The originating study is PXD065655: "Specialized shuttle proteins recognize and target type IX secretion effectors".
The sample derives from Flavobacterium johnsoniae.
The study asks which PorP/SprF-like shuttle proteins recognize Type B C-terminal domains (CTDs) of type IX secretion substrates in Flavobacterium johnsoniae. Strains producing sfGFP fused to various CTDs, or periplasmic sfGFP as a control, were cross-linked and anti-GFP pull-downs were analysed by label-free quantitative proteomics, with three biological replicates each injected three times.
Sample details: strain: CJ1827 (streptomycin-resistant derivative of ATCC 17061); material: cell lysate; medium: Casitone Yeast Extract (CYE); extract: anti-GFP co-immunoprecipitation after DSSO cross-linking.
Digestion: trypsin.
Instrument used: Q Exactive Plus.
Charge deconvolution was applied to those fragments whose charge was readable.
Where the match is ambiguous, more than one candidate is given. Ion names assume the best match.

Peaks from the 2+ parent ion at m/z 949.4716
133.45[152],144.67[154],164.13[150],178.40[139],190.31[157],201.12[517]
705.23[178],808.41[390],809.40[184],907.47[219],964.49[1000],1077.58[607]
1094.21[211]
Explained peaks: 808.41 [y8] | 907.47 [y9] | 964.49 [y10] | 1077.58 [y11] | 201.12 [a2]
Matches:
* DIEYSNVIGVGDISSTTK: 0.60
Neutral mass: 1896.929 Da